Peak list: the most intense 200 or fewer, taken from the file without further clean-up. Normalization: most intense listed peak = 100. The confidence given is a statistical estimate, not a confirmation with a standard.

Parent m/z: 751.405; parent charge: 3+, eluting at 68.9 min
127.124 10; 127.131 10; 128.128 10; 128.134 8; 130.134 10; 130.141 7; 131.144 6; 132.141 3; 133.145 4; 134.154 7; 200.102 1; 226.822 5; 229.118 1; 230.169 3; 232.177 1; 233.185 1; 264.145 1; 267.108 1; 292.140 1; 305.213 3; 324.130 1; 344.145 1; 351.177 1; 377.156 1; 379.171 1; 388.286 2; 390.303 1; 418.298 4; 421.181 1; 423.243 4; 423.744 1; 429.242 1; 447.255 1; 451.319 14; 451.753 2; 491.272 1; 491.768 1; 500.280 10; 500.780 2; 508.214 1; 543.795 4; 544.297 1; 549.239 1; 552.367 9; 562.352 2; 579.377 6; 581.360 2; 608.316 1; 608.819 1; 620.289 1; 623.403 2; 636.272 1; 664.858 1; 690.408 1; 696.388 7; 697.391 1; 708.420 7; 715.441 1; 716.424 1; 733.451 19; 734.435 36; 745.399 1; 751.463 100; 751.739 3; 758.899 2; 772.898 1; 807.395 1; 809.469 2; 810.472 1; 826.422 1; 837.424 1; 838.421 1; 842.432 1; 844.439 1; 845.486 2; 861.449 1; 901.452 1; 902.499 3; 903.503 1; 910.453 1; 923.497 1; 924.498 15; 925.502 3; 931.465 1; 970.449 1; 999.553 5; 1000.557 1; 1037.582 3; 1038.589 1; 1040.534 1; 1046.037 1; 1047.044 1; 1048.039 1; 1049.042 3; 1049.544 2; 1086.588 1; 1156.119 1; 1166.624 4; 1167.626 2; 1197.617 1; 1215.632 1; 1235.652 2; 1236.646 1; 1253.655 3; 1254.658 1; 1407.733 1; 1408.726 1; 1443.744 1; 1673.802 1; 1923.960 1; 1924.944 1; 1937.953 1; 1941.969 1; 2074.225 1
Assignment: (+304.21)-LYDLDIESPGHEQK(+304.21) (prob. 0.99)
Chemical formula: C88[13C]14H160N20[15N]4O32
Share of listed intensity explained: 51%
Bonds covered: 13 of 13
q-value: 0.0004
Observed mass: 2251.193 Da
Order not shown by the fragments: none
Assigned peaks: 924.498 -> b5, 451.319 -> y1, 130.134 -> reporter, 128.128 -> reporter, 127.124 -> reporter, 500.280 -> y6++, 127.131 -> reporter, 128.134 -> reporter, 708.420 -> y3, 130.141 -> reporter, 696.388 -> b3, 134.154 -> reporter, 131.144 -> reporter, 579.377 -> y2, 999.553 -> y6, 423.243 -> y4++, 543.795 -> y7++, 1166.624 -> b7, 133.145 -> reporter, 418.298 -> b1, 1037.582 -> b6, 1253.655 -> b8, 925.502 -> b5 13C, 305.213 -> whole tag, 132.141 -> reporter, 902.499 -> y5, 809.469 -> b4, 451.753 -> y5++, 581.360 -> b2, 500.780 -> y6++ 13C, 562.352 -> y2-NH3, 1235.652 -> b8-H2O, 845.486 -> y4, 1167.626 -> b7 13C, 837.424 -> b12++, 1086.588 -> y7, 421.181 -> int PGHE, 1000.557 -> y6 13C, 544.297 -> y7++ 13C, 1407.733 -> b10, 292.140 -> int PGH, 390.303 -> a1, 690.408 -> y3-H2O, 745.399 -> precursor-H2O+++, 267.108 -> int HE, 772.898 -> b11++, 549.239 -> int PGHEQ, 697.391 -> b3 13C, 1038.589 -> b6 13C, 423.744 -> y4++ 13C, 1215.632 -> y8, 229.118 -> int DL, 608.316 -> y8++, 1254.658 -> b8 13C, 901.452 -> b13++, 379.171 -> int SPGH, 491.768 -> y6-NH3++, 1236.646 -> b8-H2O 13C, 491.272 -> y6-H2O++, 344.145 -> int DLD, 810.472 -> b4 13C, 1197.617 -> y8-H2O, 664.858 -> y9++, 608.819 -> y8++ 13C, 903.503 -> y5 13C, 324.130 -> int GHE, 1408.726 -> b10 13C, 1443.744 -> y10

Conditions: Proteolytic enzyme: trypsin. MS instrument: Orbitrap Fusion Lumos.